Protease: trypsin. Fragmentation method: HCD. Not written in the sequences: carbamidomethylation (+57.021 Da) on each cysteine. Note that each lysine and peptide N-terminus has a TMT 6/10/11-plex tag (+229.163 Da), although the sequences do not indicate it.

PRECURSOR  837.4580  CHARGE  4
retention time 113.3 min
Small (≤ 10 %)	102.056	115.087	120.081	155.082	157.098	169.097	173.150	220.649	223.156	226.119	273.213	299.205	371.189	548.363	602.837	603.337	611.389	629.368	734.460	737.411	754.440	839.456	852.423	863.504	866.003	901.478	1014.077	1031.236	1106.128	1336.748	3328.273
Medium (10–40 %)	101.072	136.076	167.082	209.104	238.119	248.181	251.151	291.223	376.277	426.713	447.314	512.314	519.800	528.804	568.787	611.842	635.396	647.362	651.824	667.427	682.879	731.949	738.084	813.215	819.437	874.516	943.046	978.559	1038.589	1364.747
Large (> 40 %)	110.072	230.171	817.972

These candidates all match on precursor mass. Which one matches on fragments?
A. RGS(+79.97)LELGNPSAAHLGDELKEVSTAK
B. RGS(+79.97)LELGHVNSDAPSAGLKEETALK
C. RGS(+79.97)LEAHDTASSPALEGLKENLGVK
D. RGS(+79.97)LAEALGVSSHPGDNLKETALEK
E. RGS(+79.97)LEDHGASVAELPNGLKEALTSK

Option: A; peptide: RGS(+79.97)LELGNPSAAHLGDELKEVSTAK. b and y ions that find a matching peak: 17 for A, 3 for B, 3 for C, 1 for D and 3 for E.

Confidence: firm
Explained peaks:
  110.072 imm H
  230.171 cleaved tag
  817.972 y11++
  874.516 y12++
  943.046 y13++
  519.800 b8-H3PO4++
  611.842 b10-H3PO4++
  1038.589 b8-H3PO4
  635.396 y4
  376.277 y1
  731.949 y9++
  568.787 b8++
  426.713 b5++
  978.559 y14++
  651.824 b10-H2O++
  512.314 b3-H3PO4
  647.362 b11-H3PO4++
  667.427 y8++
  682.879 b12-H3PO4++
  447.314 y2
  209.104 internal AH
  1364.747 b12-H3PO4
  251.151 internal HL
  734.460 y5
  1014.077 y15++
  548.363 y3
  102.056 imm E
  754.440 b5-H3PO4
  1106.128 y17++
  863.504 y6
  866.003 y12-NH3++
  223.156 internal HL-CO
  852.423 b5